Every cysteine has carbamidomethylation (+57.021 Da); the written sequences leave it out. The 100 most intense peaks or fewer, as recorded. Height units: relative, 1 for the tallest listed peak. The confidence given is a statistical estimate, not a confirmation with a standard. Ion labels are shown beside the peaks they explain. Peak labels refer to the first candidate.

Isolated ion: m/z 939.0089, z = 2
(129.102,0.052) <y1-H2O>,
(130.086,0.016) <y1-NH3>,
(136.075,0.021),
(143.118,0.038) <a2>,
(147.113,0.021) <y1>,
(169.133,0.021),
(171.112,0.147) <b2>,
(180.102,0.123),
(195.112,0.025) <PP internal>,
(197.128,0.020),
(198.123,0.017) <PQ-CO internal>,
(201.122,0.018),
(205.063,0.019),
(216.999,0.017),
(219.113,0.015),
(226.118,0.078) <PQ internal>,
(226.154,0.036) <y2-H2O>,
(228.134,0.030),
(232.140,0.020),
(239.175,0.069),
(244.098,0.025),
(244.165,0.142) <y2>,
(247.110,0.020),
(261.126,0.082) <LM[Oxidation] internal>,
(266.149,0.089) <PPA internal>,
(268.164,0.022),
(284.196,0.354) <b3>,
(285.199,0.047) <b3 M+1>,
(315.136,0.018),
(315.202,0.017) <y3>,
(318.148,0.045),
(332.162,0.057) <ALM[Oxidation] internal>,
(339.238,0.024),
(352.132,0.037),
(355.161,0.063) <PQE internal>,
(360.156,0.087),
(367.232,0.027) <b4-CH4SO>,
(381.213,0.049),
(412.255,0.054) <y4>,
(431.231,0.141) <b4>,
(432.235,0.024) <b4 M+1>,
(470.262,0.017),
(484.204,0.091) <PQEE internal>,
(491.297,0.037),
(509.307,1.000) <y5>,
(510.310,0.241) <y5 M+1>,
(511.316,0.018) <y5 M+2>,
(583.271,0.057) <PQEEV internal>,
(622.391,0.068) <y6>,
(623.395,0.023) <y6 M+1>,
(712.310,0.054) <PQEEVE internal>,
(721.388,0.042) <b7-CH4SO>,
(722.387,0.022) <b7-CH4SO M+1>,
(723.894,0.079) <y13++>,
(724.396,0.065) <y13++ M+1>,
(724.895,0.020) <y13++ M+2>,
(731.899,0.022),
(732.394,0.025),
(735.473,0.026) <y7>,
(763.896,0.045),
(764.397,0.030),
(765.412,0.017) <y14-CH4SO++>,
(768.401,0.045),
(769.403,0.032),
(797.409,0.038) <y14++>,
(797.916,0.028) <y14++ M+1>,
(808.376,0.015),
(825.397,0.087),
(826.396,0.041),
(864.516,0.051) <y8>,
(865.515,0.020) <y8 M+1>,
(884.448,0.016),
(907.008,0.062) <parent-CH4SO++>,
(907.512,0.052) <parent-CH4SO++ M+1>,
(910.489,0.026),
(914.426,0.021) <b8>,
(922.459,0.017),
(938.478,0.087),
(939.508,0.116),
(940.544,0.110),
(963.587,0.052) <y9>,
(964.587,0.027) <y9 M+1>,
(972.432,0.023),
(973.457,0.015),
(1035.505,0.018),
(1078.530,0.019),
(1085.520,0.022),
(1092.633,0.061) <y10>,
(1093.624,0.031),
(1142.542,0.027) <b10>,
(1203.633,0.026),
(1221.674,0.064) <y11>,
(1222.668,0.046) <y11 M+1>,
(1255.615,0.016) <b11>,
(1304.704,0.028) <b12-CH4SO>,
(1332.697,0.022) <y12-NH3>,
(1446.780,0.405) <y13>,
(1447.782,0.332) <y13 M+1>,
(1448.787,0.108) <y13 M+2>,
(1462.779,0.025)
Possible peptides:
1. VALM[Oxidation]PQEEVELLPPAPK | 99%
Theoretical neutral mass: 1876.0016 Da | Mass error: +0.9 ppm | Bonds covered: 14 of 16 | From protein: Bromodomain-containing protein 3a isoform X1 (brd3a, A0AC58I827) | Precursor neutral mass: 1876.003 Da | Order not fixed by the main ion series: V1-A2, P5-Q6

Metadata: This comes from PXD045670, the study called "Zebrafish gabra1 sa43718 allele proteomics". Species sampled: Danio rerio. Conditions of this sample: material: whole brain homogenate. Digestion enzyme: trypsin. Instrument used: Q Exactive.